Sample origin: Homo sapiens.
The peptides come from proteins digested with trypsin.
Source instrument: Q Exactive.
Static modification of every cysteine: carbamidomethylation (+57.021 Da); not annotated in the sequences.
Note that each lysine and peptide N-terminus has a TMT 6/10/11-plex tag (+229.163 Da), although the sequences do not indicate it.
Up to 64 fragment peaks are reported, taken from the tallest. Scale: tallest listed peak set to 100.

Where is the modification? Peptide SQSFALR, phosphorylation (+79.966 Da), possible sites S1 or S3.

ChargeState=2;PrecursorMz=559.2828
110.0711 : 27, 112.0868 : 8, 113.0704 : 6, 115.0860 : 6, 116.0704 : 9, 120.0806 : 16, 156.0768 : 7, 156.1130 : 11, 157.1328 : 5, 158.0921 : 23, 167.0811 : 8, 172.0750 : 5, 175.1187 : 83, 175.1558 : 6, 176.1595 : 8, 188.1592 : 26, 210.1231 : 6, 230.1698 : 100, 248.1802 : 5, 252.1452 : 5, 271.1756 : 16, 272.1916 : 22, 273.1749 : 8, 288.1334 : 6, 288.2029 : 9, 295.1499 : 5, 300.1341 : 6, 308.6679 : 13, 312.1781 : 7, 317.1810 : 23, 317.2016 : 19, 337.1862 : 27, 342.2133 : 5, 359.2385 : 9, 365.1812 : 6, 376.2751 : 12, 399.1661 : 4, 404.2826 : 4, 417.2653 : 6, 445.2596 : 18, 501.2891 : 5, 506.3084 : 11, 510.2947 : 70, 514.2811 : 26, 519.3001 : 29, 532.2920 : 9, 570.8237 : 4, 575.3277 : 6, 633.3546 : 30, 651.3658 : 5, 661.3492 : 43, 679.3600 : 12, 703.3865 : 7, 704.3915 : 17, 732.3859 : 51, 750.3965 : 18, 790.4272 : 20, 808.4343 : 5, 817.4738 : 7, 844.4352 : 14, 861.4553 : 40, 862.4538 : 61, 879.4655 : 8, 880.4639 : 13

Assigned site S3: SQS[+79.9663]FALR. What is seen for b1 at 317.2016 and b2 at 445.2596 fits S3 and does not fit S1.

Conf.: 0.99
What each peak is: cleaved tag (230.1698), y1 (175.1187), precursor-H3PO4^2+ (510.2947), b5-H3PO4 (732.3859), b4-H3PO4 (661.3492), b3-H3PO4 (514.2811), y1-NH3 (158.0921), b1 (317.2016), b2 (445.2596), imm F (120.0806), y2-NH3 (271.1756), y4 (506.3084), y3 (359.2385), y2 (288.2029), imm R-NH3 (112.0868), y6-H3PO4 (703.3865), y5-H3PO4 (575.3277), a2 (417.2653), y3-NH3 (342.2133)